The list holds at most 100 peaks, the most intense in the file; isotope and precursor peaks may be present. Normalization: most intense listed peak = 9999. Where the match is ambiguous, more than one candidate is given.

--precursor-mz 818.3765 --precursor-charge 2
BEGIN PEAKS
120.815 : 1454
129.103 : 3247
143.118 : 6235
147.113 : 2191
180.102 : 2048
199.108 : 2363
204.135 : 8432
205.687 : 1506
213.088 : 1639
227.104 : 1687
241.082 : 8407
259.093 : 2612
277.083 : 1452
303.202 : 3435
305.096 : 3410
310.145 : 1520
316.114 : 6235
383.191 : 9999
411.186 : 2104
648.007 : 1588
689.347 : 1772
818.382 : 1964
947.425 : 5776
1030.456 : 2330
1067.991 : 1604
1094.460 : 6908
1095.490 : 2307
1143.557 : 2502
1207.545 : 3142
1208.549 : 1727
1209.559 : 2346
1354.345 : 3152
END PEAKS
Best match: EEGIIM[Oxidation]EEEQEVGK, probability 0.99
Molecular formula: C67H110N16O29S | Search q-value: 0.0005 | Organism: Sordaria macrospora | Measured neutral mass: 1634.738 Da | Order not fixed by the main ion series: E9-E11
Marked peaks: 204.135 (y(2)), 241.082 (b(2)-H2O), 1094.460 (y(9)), 316.114 (b(3)), 947.425 (y(8)), 303.202 (y(3)), 129.103 (y(1)-H2O), 1207.545 (y(10)), 259.093 (b(2)), 1143.557 (y(10)-CH4SO), 1209.559 (y(10) 2nd isotope), 147.113 (y(1)), 411.186 (b(4)-H2O), 689.347 (y(6)), 1208.549 (y(10) isotope), 277.083 (internal M[Oxidation]E)

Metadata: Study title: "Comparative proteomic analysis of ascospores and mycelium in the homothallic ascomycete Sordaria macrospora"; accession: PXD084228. The sample is from Sordaria macrospora. The sample: genotype: wild type; medium: SWG medium. The peptides result from digestion with trypsin. Data were collected with HCD fragmentation on Q Exactive HF.